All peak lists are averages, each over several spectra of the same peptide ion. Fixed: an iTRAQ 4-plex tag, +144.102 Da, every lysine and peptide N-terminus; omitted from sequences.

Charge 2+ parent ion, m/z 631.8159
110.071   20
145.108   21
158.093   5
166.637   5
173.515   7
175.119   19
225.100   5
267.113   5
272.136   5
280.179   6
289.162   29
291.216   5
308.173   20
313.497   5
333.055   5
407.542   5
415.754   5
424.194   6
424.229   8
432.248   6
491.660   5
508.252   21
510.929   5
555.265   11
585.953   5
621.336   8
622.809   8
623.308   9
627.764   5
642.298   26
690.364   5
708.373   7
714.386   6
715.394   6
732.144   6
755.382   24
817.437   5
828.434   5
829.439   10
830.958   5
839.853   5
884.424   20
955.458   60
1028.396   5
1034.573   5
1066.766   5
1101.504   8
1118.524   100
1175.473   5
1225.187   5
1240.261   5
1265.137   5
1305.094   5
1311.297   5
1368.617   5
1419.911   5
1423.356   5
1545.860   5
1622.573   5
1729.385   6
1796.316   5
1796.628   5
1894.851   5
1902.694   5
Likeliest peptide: YAELSHENR
Certainty: 99%
Modified residues: only the fixed ones
Calculated mass: 1261.6173 Da
Intensity explained: 50%
Bond coverage: 7 of 8
Stretches of unproven order: H6-E7
Ion assignments: 955.458: y8; 289.162: y2; 642.298: y5; 755.382: y6; 145.108: intact tag; 508.252: b3; 308.173: b1; 110.071: imm(H); 884.424: y7; 175.119: y1; 555.265: y4; 623.308: prec-17^2+; 622.809: prec-18^2+; 621.336: b4; 708.373: b5; 280.179: a1; 272.136: y2-17; 690.364: b5-18; 225.100: int SH; 158.093: y1-17; 267.113: int HE

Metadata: Sample source (organism): Plasmodium falciparum. The fragments were produced by HCD.